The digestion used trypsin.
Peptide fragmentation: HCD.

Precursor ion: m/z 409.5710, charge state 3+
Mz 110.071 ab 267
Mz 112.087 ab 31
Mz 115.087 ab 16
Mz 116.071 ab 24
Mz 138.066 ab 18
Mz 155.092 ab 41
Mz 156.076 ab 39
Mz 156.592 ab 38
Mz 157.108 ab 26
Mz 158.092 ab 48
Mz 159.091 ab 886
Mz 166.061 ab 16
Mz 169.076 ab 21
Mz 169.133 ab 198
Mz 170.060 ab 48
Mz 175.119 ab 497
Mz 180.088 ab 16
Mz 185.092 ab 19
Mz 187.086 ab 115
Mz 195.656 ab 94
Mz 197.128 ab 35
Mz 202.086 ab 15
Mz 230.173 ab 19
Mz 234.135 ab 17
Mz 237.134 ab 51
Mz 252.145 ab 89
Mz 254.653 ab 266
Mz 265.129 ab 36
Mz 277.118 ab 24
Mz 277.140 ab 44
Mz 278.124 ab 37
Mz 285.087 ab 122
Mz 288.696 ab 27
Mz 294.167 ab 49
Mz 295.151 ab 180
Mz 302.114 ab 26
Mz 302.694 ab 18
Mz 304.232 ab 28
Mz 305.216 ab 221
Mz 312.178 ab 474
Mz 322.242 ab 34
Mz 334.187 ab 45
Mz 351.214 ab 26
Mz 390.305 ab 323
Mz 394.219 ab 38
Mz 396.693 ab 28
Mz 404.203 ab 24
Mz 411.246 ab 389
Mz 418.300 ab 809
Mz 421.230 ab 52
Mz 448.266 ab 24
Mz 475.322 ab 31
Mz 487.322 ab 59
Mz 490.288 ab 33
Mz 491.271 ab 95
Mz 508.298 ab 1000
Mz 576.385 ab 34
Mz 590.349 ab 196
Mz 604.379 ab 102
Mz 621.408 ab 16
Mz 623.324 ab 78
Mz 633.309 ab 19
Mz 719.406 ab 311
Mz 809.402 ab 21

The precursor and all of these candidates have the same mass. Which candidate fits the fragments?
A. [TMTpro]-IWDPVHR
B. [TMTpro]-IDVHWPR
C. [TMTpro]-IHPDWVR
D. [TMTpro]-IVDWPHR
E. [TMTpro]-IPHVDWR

[TMTpro]-IWDPVHR, choice A. Ion matches (b and y): 11 for A, 3 for B, 3 for C, 5 for D and 3 for E.

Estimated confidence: 99%
Identified fragments: y4 (508.298); W immonium (159.091); b1 (418.300); y1 (175.119); y2 (312.178); y3 (411.246); a1 (390.305); b3 (719.406); H immonium (110.071); y4^2+ (254.653); tag ion (305.216); int. PV-CO (169.133); y2-NH3 (295.151); b2 (604.379); y4-NH3 (491.271); y5 (623.324); int. VH (237.134); y2-H2O (294.167); y1-NH3 (158.092); int. PVH (334.187); y2^2+ (156.592); y3-NH3 (394.219); int. PV (197.128); a2 (576.385); y4-H2O (490.288); R-NH3 immonium (112.087); y6-NH3^2+ (396.693); int. WD (302.114); y1-H2O (157.108); y6 (809.402)